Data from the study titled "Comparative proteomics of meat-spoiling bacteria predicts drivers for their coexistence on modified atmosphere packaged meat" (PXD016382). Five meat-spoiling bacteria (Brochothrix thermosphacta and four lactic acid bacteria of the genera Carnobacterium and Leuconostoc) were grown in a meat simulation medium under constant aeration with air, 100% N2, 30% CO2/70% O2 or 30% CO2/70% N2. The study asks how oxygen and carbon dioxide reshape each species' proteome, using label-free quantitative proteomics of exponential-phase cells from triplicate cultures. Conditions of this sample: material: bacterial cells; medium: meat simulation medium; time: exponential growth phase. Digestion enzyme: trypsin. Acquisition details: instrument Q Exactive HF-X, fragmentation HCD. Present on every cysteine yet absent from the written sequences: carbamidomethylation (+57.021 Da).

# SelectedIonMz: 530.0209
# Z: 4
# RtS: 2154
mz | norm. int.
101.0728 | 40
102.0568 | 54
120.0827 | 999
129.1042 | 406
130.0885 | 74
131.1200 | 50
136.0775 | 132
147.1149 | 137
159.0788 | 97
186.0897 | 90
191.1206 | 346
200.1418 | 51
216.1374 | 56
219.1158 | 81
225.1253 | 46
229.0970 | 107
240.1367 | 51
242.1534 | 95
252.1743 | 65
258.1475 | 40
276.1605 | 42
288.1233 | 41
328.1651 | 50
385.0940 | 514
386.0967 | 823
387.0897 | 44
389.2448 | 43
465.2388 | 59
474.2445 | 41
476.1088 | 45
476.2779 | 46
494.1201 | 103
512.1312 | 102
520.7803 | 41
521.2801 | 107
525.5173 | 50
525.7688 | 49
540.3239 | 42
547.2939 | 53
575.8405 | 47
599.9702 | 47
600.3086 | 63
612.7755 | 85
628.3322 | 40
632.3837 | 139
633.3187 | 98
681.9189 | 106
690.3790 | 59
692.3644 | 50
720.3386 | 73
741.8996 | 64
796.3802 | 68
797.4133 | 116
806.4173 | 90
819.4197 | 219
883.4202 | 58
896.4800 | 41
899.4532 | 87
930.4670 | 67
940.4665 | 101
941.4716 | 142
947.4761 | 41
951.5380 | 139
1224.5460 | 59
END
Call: AFTGEEVEKTEVTEKYEK (high, 99%)
Mods: none | Chemical formula: C93H145N21O35 | Calculated monoisotopic mass: 2116.0212 Da | Precursor mass error: +15.7 ppm | Backbone bonds with an ion: 9 of 17 | Protein's organism: Carnobacterium maltaromaticum | Residues whose order the peaks leave open: A1-F2, G4-E5, E8-E11, T13-Y16
Marked peaks:
102.06 Imm-E
120.08 Imm-F
129.10 y1-H2O
130.09 y1-NH3
136.08 Imm-Y
147.11 y1
191.12 a2
219.12 b2
258.15 y2-H2O
276.16 y2
288.12 internal-TGE
525.52 parent-H2O^4+
525.77 parent-NH3^4+
599.97 y15^3+
600.31 y15^3+ 13C
692.36 y11^2+
741.90 y12^2+
797.41 y6
806.42 y13^2+
896.48 y7
899.45 y15^2+
941.47 y16-NH3^2+
Likely co-fragmented peptide: IQESVDELK (2+), giving b2 242.15, y3 389.24, y6 690.38, y7 819.42, y8 947.48